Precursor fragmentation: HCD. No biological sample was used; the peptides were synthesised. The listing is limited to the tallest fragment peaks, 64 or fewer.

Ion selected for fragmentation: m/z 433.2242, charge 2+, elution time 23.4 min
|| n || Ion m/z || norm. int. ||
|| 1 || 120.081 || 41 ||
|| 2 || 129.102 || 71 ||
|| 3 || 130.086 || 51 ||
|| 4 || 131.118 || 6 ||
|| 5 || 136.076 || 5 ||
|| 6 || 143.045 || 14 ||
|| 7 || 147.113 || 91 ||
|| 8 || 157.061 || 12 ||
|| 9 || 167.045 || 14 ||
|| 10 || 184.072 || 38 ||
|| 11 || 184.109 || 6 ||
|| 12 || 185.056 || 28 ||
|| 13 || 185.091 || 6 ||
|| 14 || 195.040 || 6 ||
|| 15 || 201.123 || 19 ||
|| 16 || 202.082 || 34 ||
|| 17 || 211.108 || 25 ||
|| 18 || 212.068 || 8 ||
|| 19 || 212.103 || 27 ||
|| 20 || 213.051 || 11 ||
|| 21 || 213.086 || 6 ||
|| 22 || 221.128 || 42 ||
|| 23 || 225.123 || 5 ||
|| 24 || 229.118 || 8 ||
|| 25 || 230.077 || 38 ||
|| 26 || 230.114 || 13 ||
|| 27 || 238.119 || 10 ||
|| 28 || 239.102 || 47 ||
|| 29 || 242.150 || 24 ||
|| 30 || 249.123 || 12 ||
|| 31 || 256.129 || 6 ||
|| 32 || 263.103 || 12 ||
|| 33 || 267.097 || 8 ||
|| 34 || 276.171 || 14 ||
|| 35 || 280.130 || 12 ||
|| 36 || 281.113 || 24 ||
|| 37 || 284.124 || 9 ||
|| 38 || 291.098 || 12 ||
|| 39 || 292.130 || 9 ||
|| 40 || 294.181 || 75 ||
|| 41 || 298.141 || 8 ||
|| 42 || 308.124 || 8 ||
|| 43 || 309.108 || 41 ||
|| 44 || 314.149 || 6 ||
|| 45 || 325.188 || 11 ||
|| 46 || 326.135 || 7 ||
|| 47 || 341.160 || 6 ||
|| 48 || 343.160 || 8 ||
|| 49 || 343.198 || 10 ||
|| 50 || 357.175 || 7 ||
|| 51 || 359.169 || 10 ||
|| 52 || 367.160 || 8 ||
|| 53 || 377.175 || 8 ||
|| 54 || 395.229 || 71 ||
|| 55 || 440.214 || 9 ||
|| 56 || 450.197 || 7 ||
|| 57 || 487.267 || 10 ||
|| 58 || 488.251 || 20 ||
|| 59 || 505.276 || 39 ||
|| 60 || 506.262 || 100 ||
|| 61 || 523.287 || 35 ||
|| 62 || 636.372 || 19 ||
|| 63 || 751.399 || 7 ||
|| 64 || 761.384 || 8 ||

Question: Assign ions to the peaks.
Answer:
| m/z | ion |
|---|---|
| 147.113 | y1 +K |
| 294.181 | y2 +F |
| 395.229 | y3 +T |
| 523.287 | y4 +Q |
| 636.372 | y5 +L |
| 751.399 | y6 +D |
| 230.077 | b2 +ND |
| 343.160 | b3 +L |
| 129.102 | y1-H2O |
| 130.086 | y1-NH3 |
| 276.171 | y2-H2O |
| 505.276 | y4-H2O |
| 506.262 | y4-NH3 |
| 212.068 | b2-H2O |
| 213.051 | b2-NH3 |
| 326.135 | b3-NH3 |
| 202.082 | a2 |
| 201.123 | int(DL-CO) |
| 212.103 | int(QT-H2O) |
| 221.128 | int(TF-CO) |
| 229.118 | int(DL) |
| 230.114 | int(QT) |
| 242.150 | int(LQ) |
| 249.123 | int(TF) |
| 325.188 | int(LQT-H2O) |
| 343.198 | int(LQT) |
| 357.175 | int(DLQ) |
| 120.081 | immonium F |

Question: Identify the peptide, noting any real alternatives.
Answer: NDLQTFK
Chance of being right: 0.99
Not ruled out: none close

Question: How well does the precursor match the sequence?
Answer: The m/z calculates to 433.2243, so the error is -0.3 ppm.

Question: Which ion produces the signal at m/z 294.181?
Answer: The ion observed at m/z 294.181 is y2. It represents the last 2 residues (FK), charge 1+.

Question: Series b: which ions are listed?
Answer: b2 and b3.

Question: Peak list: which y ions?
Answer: y1, y2, y3, y4, y5 and y6.